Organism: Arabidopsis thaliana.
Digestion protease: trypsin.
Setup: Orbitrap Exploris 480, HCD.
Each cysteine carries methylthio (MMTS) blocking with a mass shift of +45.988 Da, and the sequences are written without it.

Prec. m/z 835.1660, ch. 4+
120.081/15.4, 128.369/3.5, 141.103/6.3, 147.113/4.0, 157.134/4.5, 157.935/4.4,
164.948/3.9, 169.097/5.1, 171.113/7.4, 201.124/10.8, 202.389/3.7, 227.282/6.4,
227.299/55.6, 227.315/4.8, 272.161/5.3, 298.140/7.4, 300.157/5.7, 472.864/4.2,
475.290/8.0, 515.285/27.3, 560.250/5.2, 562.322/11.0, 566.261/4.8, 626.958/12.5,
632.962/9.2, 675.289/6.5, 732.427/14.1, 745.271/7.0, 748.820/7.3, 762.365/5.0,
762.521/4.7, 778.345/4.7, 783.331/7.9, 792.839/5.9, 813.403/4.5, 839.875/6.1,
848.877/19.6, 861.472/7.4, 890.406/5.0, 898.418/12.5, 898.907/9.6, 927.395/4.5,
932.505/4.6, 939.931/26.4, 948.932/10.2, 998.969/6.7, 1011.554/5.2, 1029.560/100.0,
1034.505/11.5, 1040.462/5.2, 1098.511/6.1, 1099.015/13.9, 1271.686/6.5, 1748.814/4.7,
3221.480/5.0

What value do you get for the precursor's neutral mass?
The neutral mass is 3336.635 Da, from (m/z − 1.00728) × 4.

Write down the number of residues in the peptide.
Peptide length = 31 residues.

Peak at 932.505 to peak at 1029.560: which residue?
The gap amounts to 97.055; the matching residue is proline (P) at residue mass 97.053.

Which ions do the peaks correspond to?
147.113: y1
475.290: y5
562.322: y6
732.427: y8
861.472: y9
932.505: y10
1029.560: y11
515.285: y11++
1271.686: y13
745.271: b6
675.289: b11++
748.820: b12++
848.877: b14++
566.261: b14+++
898.418: b15++
948.932: b16++
632.962: b16+++
1098.511: b19++
201.124: y4-NH3++
1011.554: y11-H2O
783.331: b13-H2O++
839.875: b14-H2O++
939.931: b16-H2O++
141.103: PA-CO internal
169.097: PA internal
171.113: VA internal
272.161: TVA internal
298.140: PAE internal
300.157: VAE internal
120.081: imm. F
1099.015: b19++ 13C

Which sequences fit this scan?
{"RNDDEDAKEEFFSLVTVAEIPAEGLSGLGTK": "99%"}

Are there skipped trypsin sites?
Missed after R1 and K8; count 2.

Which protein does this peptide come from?
Large ribosomal subunit protein eL31z (RPL31A, Q9SLL7), residues 83 to 113 (other genes whose proteins hold it: 4).

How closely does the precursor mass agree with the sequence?
Error -0.4 ppm vs. calculated m/z 835.1663.

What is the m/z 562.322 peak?
The identity of the m/z 562.322 peak is y6: the last 6 residues (SGLGTK), charge 1+.